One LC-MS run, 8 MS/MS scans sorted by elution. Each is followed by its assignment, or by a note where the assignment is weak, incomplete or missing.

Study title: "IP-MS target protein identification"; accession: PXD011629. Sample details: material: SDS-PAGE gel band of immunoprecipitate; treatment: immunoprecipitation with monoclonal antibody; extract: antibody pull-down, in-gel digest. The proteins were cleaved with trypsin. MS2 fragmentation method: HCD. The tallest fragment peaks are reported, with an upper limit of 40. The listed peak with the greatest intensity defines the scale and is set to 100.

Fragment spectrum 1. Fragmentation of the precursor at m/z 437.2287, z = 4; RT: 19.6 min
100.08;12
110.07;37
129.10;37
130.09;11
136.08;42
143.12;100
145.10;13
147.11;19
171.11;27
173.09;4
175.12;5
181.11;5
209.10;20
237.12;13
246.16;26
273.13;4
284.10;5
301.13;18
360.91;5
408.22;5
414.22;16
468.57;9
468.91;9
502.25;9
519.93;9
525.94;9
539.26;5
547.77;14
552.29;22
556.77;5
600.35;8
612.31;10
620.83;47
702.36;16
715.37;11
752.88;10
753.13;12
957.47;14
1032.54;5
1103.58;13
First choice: AVATYHANTEREQKK (99%)
Fragment matches: 110.07 (imm(H)); 129.10 (y1-18); 130.09 (y1-17); 136.08 (imm(Y)); 143.12 (a2); 145.10 (internal AT-28); 147.11 (y1); 171.11 (b2); 173.09 (internal AT); 181.11 (internal HA-28); 209.10 (internal HA); 273.13 (internal YH-28); 301.13 (internal YH); 414.22 (y10^3); 468.57 (y11^3); 468.91 (y11^3 isotope); 502.25 (y12^3); 525.94 (y13^3); 552.29 (y9^2); 612.31 (y10-17^2); 620.83 (y10^2); 702.36 (y11^2); 752.88 (y12^2); 1032.54 (y8); 1103.58 (y9)

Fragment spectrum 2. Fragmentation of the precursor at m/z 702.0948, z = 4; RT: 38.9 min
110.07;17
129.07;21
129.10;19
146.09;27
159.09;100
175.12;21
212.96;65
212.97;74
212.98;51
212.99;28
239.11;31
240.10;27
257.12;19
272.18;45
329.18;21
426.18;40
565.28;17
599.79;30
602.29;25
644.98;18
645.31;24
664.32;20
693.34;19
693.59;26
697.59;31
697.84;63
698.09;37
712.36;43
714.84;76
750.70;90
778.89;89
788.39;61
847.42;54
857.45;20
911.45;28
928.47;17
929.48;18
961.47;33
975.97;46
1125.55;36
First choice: QQWIDAIEQHKTESGYGSESSLRR (99%)
Fragment matches: 110.07 (imm(H)); 159.09 (imm(W)); 175.12 (y1); 239.11 (b2-18); 240.10 (b2-17); 257.12 (b2); 426.18 (b3-17); 565.28 (y15^3); 599.79 (y11^2); 664.32 (y12^2); 697.59 (precursor-18^4); 697.84 (precursor-17^4); 698.09 (precursor-17^4 isotope); 712.36 (y19^3); 714.84 (y13^2); 750.70 (y20^3); 778.89 (y14^2); 788.39 (y21^3); 847.42 (y15^2); 911.45 (y16^2); 975.97 (y17^2); 1125.55 (y20^2)

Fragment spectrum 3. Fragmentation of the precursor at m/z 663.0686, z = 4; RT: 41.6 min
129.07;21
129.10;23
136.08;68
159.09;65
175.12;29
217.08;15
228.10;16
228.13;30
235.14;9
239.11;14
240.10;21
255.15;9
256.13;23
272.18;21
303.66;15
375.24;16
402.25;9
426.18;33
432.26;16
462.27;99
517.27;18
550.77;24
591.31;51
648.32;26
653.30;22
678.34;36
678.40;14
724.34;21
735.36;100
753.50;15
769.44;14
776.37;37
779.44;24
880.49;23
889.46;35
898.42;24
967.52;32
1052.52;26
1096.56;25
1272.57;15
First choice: QQWIDAIEQHKTESGYGSESSLR (90%)
Fragment matches: 136.08 (imm(Y)); 159.09 (imm(W)); 175.12 (y1); 217.08 (internal ES); 239.11 (b2-18); 240.10 (b2-17); 375.24 (y3); 426.18 (b3-17); 462.27 (y4); 591.31 (y5); 653.30 (b5-18); 678.34 (y6); 724.34 (b6-18); 735.36 (y7); 898.42 (y8); 1272.57 (y12)

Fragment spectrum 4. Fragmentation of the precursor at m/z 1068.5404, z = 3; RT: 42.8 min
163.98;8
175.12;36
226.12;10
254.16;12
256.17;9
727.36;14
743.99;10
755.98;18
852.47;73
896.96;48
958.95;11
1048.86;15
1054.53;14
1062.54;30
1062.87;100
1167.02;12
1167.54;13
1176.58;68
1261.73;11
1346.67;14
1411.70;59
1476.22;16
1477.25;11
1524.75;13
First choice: RPEIPTEQSREENLIPYSPDVQIHAER (60%)
Fragment matches: 175.12 (y1); 254.16 (b2); 852.47 (y7); 896.96 (b15^2); 1062.54 (precursor-18^3); 1062.87 (precursor-17^3); 1176.58 (b20^2); 1346.67 (b23^2); 1411.70 (y12)

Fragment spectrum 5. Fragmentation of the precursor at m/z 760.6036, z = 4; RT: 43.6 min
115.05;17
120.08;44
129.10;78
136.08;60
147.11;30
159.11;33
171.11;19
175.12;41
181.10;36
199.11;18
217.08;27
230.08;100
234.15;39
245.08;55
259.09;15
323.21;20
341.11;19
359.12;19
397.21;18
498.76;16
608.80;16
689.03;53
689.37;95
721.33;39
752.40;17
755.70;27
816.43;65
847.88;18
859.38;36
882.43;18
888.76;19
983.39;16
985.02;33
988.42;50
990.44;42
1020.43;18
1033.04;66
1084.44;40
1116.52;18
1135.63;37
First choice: GGDEEENDEPPKVVVTEVKEEDAFYSK (90%)
Fragment matches: 115.05 (b2); 120.08 (imm(F)); 129.10 (y1-18); 136.08 (imm(Y)); 147.11 (y1); 199.11 (y3^2); 217.08 (internal DE-28); 230.08 (b3); 234.15 (y2); 245.08 (internal DE); 259.09 (internal EE); 323.21 (internal PPK); 341.11 (b4-18); 359.12 (b4); 397.21 (y3); 689.03 (y18^3); 689.37 (y18^3 isotope); 859.38 (y7); 988.42 (y8); 1033.04 (y18^2); 1116.52 (y9)

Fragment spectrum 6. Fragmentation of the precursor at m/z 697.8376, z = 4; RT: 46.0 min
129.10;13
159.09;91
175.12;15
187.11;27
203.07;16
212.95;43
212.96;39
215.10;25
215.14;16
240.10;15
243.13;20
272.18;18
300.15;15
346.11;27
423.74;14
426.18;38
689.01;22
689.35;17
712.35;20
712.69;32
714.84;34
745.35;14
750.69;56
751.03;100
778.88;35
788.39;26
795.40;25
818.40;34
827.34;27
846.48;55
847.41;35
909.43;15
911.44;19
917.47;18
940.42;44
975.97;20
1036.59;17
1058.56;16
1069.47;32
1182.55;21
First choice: [Gln->pyro-Glu]-QQWIDAIEQHKTESGYGSESSLRR (90%)
Fragment matches: 159.09 (imm(W)); 175.12 (y1); 240.10 (b2); 300.15 (internal IDA); 426.18 (b3); 712.35 (y19^3); 712.69 (y19^3 isotope); 714.84 (y13^2); 750.69 (y20^3); 751.03 (y20^3 isotope); 778.88 (y14^2); 788.39 (y21^3); 847.41 (y15^2); 911.44 (y16^2); 940.42 (b16-18^2); 975.97 (y17^2)

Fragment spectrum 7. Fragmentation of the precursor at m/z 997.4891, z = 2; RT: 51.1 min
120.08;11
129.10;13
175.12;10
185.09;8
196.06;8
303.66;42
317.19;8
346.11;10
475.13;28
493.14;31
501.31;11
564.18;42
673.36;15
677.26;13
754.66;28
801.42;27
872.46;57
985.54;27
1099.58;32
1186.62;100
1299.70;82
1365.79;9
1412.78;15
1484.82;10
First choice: EM[Oxidation]SM[Oxidation]ALLSNLAQGDALAAR (99%)
Fragment matches: 175.12 (y1); 317.19 (y3); 346.11 (b3-18); 493.14 (b4-18); 501.31 (y5); 564.18 (b5-18); 673.36 (y7); 677.26 (b6-18); 801.42 (y8); 872.46 (y9); 985.54 (y10); 1099.58 (y11); 1186.62 (y12); 1299.70 (y13); 1412.78 (y14)

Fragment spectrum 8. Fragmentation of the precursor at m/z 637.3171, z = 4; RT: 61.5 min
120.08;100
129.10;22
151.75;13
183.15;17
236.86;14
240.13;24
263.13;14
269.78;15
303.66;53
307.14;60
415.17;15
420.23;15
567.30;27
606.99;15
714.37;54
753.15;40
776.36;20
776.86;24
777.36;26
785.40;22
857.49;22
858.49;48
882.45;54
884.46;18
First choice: EKLTELM[Oxidation]FEHYNIPAFFLC[Carbamidomethyl]K (90%)
Fragment matches: 120.08 (imm(F)); 129.10 (y1-18); 240.13 (b2-18); 307.14 (y2); 415.17 (internal HYN); 420.23 (y3); 567.30 (y4); 714.37 (y5); 776.36 (b12^2); 776.86 (b12^2 isotope); 777.36 (b12^2 2nd isotope); 785.40 (y6); 882.45 (y7)